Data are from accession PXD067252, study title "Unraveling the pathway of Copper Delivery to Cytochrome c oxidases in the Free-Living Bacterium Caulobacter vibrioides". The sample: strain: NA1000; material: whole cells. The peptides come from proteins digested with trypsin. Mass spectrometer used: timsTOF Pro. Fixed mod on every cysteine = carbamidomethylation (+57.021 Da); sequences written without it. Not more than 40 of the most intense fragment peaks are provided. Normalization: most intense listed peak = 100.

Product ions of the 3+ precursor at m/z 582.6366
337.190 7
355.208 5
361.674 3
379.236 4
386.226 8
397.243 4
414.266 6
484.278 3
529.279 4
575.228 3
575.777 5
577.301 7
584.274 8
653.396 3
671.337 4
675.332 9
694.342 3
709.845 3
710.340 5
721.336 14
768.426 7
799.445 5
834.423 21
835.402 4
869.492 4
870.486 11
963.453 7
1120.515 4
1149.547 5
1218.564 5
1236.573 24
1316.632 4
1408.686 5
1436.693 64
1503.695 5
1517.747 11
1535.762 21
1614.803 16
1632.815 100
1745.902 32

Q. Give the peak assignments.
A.
y3 +HAK: 355.208
y5 +ND: 584.274
y6 +H: 721.336
y7 +L: 834.423
y8 +E: 963.453
y9 +W: 1149.547
y10 +S: 1236.573
y11 2+ +L: 675.332
y12 +S: 1436.693
y13 +V: 1535.762
y14 +P: 1632.815
b4: 397.243
y10-H2O: 1218.564
y12-H2O 2+: 709.845
y12-NH3 2+: 710.340
y13-H2O: 1517.747
y14-H2O: 1614.803
b4-H2O: 379.236
parent: 1745.902
internal PVSLS: 484.278

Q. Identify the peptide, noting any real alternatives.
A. LPVSLSWELHNDHAK [high, 99%]

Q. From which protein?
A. Uncharacterized protein (CCNA_01135, A0A0H3C776), residues 70 to 84.

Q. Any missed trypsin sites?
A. It has none.